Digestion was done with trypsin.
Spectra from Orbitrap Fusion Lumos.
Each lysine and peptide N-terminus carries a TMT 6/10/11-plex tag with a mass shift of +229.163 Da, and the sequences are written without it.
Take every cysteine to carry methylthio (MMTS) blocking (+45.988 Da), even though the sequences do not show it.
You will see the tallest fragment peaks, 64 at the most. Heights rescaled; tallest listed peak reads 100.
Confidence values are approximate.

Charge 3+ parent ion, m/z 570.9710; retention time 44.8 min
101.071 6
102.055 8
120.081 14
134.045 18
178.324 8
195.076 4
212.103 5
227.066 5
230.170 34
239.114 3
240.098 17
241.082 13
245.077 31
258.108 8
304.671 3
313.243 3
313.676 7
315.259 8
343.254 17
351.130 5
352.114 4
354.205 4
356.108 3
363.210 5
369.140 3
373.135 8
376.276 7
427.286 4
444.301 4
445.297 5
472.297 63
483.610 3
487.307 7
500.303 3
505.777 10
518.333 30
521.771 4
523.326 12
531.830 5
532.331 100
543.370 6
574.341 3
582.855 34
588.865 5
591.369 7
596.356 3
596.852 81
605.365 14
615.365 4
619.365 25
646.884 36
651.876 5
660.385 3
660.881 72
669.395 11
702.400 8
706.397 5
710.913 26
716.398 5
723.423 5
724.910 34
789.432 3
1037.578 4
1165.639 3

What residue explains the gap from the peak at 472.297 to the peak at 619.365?
For a gap of 147.068, the match is phenylalanine (F), with residue mass 147.068.

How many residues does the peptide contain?
A total of 10 residues.

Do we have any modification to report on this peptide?
No, none.

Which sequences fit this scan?
IEFSKEQQED (confidence 99%)

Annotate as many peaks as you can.
101.071 -> immonium Q | 102.055 -> immonium E | 120.081 -> immonium F | 134.045 -> y1 | 230.170 -> whole tag | 240.098 -> int(EQ-H2O) | 245.077 -> y2-H2O | 258.108 -> int(EQ) | 315.259 -> a1 | 343.254 -> b1 | 373.135 -> y3-H2O | 427.286 -> int(SK-H2O) | 444.301 -> a2 | 445.297 -> int(SK) | 472.297 -> b2 | 487.307 -> int(KE) | 523.326 -> b5-H2O(2+) | 532.331 -> b5(2+) | 574.341 -> int(SKE) | 591.369 -> a3 | 596.852 -> b6(2+) | 615.365 -> int(KEQ) | 619.365 -> b3 | 651.876 -> b7-H2O(2+) | 660.881 -> b7(2+) | 702.400 -> int(SKEQ) | 706.397 -> b4 | 716.398 -> b8-NH3(2+) | 724.910 -> b8(2+) | 789.432 -> b9(2+)

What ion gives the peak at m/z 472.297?
At m/z 472.297: b2, corresponding to the first 2 residues (IE), charge 1+.

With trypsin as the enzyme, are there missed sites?
1 (after K5).

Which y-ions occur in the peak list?
y1.